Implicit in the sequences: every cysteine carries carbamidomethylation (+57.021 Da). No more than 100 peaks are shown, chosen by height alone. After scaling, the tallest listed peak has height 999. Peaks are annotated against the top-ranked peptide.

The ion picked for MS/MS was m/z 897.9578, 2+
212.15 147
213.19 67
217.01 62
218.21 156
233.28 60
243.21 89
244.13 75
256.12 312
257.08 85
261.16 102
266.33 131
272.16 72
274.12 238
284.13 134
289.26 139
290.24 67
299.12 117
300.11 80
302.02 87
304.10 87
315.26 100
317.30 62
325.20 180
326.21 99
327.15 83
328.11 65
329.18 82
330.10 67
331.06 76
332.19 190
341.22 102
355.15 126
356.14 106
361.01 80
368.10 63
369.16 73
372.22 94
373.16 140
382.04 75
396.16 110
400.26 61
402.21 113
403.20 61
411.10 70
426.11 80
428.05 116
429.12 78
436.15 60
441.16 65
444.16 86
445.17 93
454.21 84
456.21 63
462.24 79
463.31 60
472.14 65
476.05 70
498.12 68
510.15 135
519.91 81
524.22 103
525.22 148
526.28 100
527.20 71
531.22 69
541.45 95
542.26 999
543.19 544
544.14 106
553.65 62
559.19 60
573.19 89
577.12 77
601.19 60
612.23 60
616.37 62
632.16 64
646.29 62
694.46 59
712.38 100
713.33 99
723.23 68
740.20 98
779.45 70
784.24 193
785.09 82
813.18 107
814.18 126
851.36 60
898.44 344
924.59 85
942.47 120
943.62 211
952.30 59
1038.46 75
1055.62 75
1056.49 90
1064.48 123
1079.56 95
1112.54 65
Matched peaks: [(331.06, "y3"), (444.16, "y4"), (559.19, "y5"), (616.37, "y6"), (1112.54, "y11"), (784.24, "b7"), (542.26, "y5-17"), (329.18, "a4"), (243.21, "b3 or y2-17"), (785.09, "b7+i")]
Top candidate: NGANYYTNIPAGDLAIK, likely or EGDAVFINVNYAIQNK, unlikely
The fragments do not clearly separate these candidates.
Precursor neutral mass: 1793.901 Da

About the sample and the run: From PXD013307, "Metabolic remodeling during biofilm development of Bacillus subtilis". Species: Bacillus subtilis subsp. subtilis NCIB 3610 = ATCC 6051 = DSM 10. Sample conditions: strain: NCIB 3610; material: pellicle biofilm cells; time: 32 h. Proteolytic enzyme: trypsin. Note that fragmentation was by HCD. Fragments were measured at unit resolution, so match them within 0.5 m/z.